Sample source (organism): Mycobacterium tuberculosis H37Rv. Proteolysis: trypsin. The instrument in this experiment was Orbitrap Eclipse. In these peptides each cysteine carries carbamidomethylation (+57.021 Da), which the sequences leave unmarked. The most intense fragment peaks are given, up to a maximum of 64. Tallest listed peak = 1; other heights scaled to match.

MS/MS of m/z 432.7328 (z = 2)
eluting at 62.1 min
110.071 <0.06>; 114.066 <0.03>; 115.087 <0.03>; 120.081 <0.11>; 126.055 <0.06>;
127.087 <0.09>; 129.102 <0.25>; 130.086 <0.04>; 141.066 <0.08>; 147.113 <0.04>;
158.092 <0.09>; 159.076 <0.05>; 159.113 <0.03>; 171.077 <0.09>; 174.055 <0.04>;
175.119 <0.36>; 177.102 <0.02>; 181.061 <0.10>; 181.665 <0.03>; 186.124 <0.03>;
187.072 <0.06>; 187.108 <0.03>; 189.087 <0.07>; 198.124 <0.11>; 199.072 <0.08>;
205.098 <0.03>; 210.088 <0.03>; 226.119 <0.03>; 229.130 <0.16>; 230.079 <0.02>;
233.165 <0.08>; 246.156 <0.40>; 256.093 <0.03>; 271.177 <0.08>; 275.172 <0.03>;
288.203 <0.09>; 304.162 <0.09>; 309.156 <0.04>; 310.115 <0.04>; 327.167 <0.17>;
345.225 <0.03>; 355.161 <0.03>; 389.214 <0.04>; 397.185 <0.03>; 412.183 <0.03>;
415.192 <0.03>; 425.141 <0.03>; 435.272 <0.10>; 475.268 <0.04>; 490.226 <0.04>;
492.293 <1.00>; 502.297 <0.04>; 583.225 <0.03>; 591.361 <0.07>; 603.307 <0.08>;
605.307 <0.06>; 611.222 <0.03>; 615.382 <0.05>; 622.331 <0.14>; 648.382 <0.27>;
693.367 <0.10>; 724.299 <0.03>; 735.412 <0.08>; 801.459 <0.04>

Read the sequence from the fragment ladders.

Charge 2+ and m/z 432.7328 put the neutral mass of the precursor at 863.451 Da.

Start at 19.018 (water plus a proton) and follow the y series from the C-terminus:
y1 175.119: +156.101 = R
y2 288.203: +113.084 = L/I
y3 435.272: +147.069 = F
y4 492.293: +57.021 = G
y5 591.361: +99.068 = V
y6 648.382: +57.021 = G
y7 735.412: +87.030 = S
Mass difference, last y ion to MH+: 129.05 = E

The spectrum matches ESGVGFLR, whose calculated mass is 863.450 Da. The mass differences alone cannot distinguish L from I.

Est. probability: 99%
Assignments:
175.119	y1
288.203	y2
435.272	y3
492.293	y4
591.361	y5
648.382	y6
735.412	y7
158.092	y1-NH3
271.177	y2-NH3
475.268	y4-NH3
199.072	b2-H2O
256.093	b3-H2O
355.161	b4-H2O
412.183	b5-H2O
189.087	a2
177.102	GF-CO internal
205.098	GF internal
120.081	imm(F)